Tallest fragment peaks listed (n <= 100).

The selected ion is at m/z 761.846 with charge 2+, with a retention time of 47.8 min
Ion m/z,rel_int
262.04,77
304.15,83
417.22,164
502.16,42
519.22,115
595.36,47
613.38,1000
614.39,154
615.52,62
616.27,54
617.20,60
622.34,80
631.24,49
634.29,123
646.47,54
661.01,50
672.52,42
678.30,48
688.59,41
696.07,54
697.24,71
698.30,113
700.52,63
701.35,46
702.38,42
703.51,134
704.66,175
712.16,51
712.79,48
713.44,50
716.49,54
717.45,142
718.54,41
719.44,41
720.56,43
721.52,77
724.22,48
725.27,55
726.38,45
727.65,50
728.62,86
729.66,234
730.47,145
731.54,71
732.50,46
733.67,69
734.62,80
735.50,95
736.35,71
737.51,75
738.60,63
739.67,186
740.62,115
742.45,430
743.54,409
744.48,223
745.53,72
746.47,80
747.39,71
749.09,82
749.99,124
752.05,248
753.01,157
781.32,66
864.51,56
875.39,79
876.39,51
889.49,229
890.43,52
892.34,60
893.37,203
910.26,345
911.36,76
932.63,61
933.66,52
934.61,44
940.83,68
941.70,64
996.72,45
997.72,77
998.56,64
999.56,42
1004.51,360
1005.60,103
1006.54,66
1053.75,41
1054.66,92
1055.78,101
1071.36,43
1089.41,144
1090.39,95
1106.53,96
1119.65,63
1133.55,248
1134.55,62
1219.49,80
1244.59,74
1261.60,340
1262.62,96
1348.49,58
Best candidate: NM[Oxidation]QEDFEPVLER
Estimated confidence: 0.99
Modified residues: oxidation on M2
Elemental formula: C64H99N17O24S
Monoisotopic mass: 1521.6770 Da
Bonds covered: 9 of 11
Source protein: CO-methylating acetyl-CoA synthase (CD630_07280, Q189S5)
Position in protein: 373-384
Organism: Clostridioides difficile
Neutral mass: 1521.677 Da
Residues the ladder does not order: N1-M2, P8-V9
Assignments: 262.04 b2; 304.15 y2; 417.22 y3; 502.16 b4-NH3; 519.22 b4; 595.36 y5-H2O; 613.38 y5; 614.39 y5 iso1; 617.20 b5-NH3; 634.29 b5; 742.45 y6; 781.32 b6; 889.49 y7; 890.43 y7 iso1; 892.34 b7-H2O; 893.37 b7-NH3; 910.26 b7; 911.36 b7 iso1; 1004.51 y8; 1005.60 y8 iso1; 1089.41 b9-NH3; 1090.39 b9-NH3 iso1; 1106.53 b9; 1133.55 y9; 1134.55 y9 iso1; 1219.49 b10; 1244.59 y10-NH3; 1261.60 y10; 1262.62 y10 iso1; 1348.49 b11

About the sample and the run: The biological material was derived from Clostridioides difficile 630. Conditions of this sample: strain: 630Δerm; material: cells; extract: cytosolic protein fraction; medium: brain heart infusion (BHI) complex medium; time: early stationary phase; internal standard: 15N-labelled cells grown on 15N-CDCM. Proteins were subjected to digestion with trypsin. How were the spectra acquired? On LTQ Orbitrap Velos, using CID. The fragment scans are low resolution (about ±0.5 m/z).